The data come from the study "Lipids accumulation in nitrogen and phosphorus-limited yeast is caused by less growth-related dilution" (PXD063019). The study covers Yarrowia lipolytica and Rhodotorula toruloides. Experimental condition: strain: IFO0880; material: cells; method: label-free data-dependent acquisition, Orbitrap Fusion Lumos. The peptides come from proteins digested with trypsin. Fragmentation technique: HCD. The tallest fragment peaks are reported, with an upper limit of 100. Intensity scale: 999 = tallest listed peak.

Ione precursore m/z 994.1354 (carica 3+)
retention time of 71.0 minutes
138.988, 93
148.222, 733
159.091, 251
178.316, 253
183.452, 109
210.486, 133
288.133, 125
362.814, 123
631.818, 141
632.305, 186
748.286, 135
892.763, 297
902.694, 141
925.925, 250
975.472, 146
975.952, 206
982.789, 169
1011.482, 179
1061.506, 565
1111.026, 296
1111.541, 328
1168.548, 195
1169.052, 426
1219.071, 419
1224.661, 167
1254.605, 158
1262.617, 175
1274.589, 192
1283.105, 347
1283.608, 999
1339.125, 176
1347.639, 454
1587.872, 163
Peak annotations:
  1262.617 y11+
  631.818 y11++
  925.925 y17++
  975.472 y18++ +V
  1061.506 y20++ +TA
  1111.026 y21++ +V
  1168.548 y22++ +D
  1219.071 y23++ +T
  1254.605 y24++ +A
  1283.105 y25++ +G
  288.133 b2+ +WT
  1339.125 b26++
  1274.589 y25-NH3++
  159.091 imm(W)
  1169.052 y22++ M+1
  1283.608 y25++ M+1
Best match: WTQGATDVTAVTGVSEDGLLMDSADRER
Est. probability: 90%
Modifications: none | Theoretical neutral mass: 2979.3880 Da | Precursor error: -1.2 ppm | Intensity explained: 56% | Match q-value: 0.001 | Observed mass: 2979.384 Da | Residues the ladder does not order: W1-T2, T9-A10, T12-D17, G18-R26, E27-R28